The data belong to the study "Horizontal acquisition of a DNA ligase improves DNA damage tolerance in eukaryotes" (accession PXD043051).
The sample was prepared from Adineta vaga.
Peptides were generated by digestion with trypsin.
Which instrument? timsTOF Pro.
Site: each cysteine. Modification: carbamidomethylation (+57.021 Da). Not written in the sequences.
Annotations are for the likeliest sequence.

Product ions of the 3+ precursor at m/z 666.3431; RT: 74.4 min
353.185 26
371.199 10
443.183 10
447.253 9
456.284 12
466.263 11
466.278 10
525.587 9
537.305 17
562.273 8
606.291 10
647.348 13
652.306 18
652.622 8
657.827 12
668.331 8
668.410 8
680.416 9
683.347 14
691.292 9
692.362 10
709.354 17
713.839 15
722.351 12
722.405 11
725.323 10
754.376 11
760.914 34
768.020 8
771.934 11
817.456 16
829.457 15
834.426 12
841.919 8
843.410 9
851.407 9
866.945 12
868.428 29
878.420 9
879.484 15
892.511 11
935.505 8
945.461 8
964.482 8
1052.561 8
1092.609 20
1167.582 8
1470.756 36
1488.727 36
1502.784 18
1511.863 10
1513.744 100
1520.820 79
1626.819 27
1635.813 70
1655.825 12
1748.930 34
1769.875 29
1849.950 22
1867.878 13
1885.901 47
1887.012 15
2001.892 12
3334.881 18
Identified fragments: 683.35 y5, 754.38 y6 +A, 868.43 y7 +N, 1052.56 y9 +AL, 1167.58 y10 +D, 657.83 y11^2+ +F, 1513.74 y13 +AQ, 1626.82 y14 +I, 371.20 b3 +EQL, 945.46 b8, 851.41 y7-NH3, 964.48 y8-NH3, 1849.95 y16-H2O, 353.19 b3-H2O, 466.26 b4-H2O, 537.31 b5-H2O
Likeliest peptide: EQLIAQFDALNAELEHR
Estimated confidence: 80%
Next best: EQLLAQFDALNAELEHR (prob. 15%)